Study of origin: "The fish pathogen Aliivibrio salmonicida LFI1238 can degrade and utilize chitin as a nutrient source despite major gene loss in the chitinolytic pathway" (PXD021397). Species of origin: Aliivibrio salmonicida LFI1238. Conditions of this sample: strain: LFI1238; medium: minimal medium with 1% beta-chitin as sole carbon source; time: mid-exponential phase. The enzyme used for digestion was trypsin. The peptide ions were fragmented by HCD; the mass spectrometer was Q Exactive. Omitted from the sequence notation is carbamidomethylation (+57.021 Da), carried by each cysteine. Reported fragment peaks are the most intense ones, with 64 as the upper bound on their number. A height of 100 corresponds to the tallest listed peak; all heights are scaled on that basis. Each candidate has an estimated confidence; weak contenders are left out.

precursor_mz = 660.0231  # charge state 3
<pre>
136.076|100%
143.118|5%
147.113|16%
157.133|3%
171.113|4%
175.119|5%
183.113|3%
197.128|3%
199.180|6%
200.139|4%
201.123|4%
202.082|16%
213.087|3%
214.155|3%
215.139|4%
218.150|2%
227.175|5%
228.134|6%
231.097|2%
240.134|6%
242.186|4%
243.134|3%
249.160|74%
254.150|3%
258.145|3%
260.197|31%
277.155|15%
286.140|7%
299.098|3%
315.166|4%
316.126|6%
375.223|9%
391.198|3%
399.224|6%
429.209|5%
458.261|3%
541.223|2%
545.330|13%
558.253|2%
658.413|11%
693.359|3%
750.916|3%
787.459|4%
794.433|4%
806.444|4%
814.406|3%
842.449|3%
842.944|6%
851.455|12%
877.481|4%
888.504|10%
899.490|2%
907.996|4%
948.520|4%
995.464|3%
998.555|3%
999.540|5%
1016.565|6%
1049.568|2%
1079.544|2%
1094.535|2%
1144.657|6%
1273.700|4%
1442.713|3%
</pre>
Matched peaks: 136.076 -> immonium Y, 143.118 -> LG-CO internal, 147.113 -> y1, 171.113 -> LG internal, 200.139 -> LN-CO internal, 202.082 -> NS internal, 213.087 -> TE-H2O internal, 215.139 -> LE-CO internal, 228.134 -> LN internal, 231.097 -> TE internal, 240.134 -> EK-H2O internal, 242.186 -> y2-H2O, 243.134 -> LE internal, 249.160 -> a2, 258.145 -> EK internal, 260.197 -> y2, 277.155 -> b2, 286.140 -> GLD internal, 315.166 -> LNS internal, 316.126 -> NSN internal, 375.223 -> y3, 391.198 -> b3, 399.224 -> LGLD internal, 429.209 -> LNSN internal, 545.330 -> y5, 658.413 -> y6, 750.916 -> y13 2+, 787.459 -> y7, 794.433 -> y14 2+, 842.449 -> y15-H2O 2+, 842.944 -> y15-NH3 2+, 851.455 -> y15 2+, 888.504 -> y8, 899.490 -> y16-NH3 2+, 907.996 -> y16 2+, 998.555 -> y9-H2O, 999.540 -> y9-NH3, 1016.565 -> y9, 1144.657 -> y10, 1273.700 -> y11
Peptide: YLNSNLEKQTELGLDLK (0.99)
Theoretical neutral mass: 1977.0419 Da
Precursor mass error: +2.8 ppm
Matched intensity: 85%
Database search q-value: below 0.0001
Organism: Aliivibrio salmonicida